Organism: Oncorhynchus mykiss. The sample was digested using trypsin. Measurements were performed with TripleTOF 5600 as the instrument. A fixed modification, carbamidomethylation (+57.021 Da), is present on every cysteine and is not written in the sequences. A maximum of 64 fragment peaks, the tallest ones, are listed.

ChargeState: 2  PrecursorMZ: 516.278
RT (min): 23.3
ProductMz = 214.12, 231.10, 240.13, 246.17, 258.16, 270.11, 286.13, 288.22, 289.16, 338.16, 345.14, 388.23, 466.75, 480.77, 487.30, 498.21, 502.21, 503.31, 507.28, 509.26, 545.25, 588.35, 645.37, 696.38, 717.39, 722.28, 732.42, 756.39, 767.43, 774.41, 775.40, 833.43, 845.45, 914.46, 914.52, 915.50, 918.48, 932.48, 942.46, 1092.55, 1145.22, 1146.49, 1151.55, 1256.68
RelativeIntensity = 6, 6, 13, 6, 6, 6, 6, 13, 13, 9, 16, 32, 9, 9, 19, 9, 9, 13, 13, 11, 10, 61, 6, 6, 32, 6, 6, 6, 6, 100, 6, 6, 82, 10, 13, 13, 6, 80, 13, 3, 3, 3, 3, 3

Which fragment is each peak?
289.16 y2 +NR, 388.23 y3 +V, 487.30 y4 +V, 588.35 y5 +T, 717.39 y6 +E, 774.41 y7 +G, 845.45 y8 +A, 932.48 y9 +S, 466.75 y9^2, 545.25 b6, 756.39 y7-H2O, 914.46 y9-H2O, 240.13 b3-H2O, 507.28 precursor-H2O^2, 214.12 internal-VN, 231.10 internal-ET, 345.14 internal-SAGE

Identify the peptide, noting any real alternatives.
VSAGETVVNR
Estimated confidence: 0.99

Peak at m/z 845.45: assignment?
It is y8 at m/z 845.45: the last 8 residues (AGETVVNR), charge 1+.

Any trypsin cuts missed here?
None present.

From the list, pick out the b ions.
b6.

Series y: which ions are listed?
y2, y3, y4, y5, y6, y7, y8 and y9.